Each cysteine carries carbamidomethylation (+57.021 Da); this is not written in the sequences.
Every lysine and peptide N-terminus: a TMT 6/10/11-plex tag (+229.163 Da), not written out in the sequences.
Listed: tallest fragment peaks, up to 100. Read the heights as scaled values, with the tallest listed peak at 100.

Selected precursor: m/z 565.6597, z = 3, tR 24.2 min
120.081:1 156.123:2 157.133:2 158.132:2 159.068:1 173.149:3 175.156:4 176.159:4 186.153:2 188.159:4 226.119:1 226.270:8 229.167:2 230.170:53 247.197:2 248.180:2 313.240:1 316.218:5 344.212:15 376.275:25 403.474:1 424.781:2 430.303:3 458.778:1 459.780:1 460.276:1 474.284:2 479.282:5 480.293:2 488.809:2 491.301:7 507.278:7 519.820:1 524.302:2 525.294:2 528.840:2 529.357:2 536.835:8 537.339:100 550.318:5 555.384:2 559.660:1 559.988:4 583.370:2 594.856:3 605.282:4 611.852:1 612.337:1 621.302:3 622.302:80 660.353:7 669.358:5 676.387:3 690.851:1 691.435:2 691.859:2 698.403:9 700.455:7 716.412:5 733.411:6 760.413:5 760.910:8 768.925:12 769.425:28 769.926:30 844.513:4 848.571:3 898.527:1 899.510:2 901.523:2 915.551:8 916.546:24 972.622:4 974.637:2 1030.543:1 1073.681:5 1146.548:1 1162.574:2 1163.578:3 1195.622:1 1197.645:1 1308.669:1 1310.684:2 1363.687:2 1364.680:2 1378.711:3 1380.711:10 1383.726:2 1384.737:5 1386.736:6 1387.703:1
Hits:
1. NYDPQKDK (99%)
Modified residues: only the fixed ones | Elemental formula: C67[13C]12H126N15[15N]3O22 | Calculated mass: 1693.9608 Da | Matched intensity: 55% | Observed mass: 1693.957 Da
Interpreted peaks:
  226.119 int. PQ
  230.170 whole tag
  316.218 a1
  344.212 b1
  376.275 y1
  424.781 y3++
  474.284 y2-NH3
  479.282 a2
  480.293 y4-NH3++
  488.809 y4++
  491.301 y2
  507.278 b2
  537.339 y5++
  559.660 parent-H2O+++
  559.988 parent-NH3+++
  594.856 y6++
  605.282 b3-NH3
  622.302 b3
  660.353 b7++
  676.387 y7++
  698.403 int. DPQK
  848.571 y3
  1073.681 y5

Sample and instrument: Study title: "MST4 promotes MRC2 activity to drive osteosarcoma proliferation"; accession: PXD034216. Sample organism: Homo sapiens. Sample conditions: strain: SaOS-2; material: osteosarcoma cells; tmt mix: MST4 overexpression and empty vector control, three replicates each. Digestion enzyme: trypsin. Spectra were acquired by HCD fragmentation; the instrument was Orbitrap Fusion.